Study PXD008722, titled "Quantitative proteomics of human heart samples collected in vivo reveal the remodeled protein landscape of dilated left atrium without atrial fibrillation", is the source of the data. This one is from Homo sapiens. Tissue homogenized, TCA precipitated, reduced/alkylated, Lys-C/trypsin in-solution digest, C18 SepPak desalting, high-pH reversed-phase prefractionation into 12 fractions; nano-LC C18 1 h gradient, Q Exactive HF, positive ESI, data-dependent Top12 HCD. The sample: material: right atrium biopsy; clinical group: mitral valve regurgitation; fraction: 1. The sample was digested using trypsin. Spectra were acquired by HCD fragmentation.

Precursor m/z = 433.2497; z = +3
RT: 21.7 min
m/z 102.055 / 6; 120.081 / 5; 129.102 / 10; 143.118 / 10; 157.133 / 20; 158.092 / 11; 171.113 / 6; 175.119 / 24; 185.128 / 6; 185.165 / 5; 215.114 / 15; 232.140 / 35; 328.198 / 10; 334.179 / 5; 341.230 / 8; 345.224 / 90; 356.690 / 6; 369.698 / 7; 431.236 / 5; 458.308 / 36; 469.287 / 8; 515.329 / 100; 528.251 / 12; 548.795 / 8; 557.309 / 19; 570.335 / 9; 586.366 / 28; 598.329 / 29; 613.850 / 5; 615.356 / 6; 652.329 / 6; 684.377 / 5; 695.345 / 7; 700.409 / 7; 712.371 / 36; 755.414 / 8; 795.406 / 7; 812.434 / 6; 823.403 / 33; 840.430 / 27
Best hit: ALRQENAGLLGR
Assignment confidence: 99%
Other contenders: n/a
Mods: none
Chemical formula: C54H96N20O17
Calculated monoisotopic mass: 1296.7262 Da
Share of listed intensity explained: 91%
Bond coverage: 11 of 11
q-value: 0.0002
From protein: Coiled-coil domain-containing protein 22 (CCDC22, O60826)
Position in protein: 612-623
Protein's organism: Homo sapiens
Annotation:
- 515.33: y5+
- 345.22: y3+
- 458.31: y4+
- 712.37: b6+
- 232.14: y2+
- 823.40: b8-NH3+
- 598.33: b5+
- 586.37: y6+
- 840.43: b8+
- 175.12: y1+
- 157.13: a2+
- 557.31: y10++
- 215.11: y2-NH3+
- 528.25: int. RQEN
- 158.09: y1-NH3+
- 328.20: y3-NH3+
- 143.12: int. GL-CO
- 570.34: a5+
- 341.23: b3+
- 548.80: y10-NH3++
- 469.29: b4+
- 700.41: y7+
- 695.35: b6-NH3+
- 812.43: a8+
- 171.11: int. GL
- 356.69: b6++
- 185.13: b2+
- 102.06: immonium E
- 613.85: y11++
- 684.38: a6+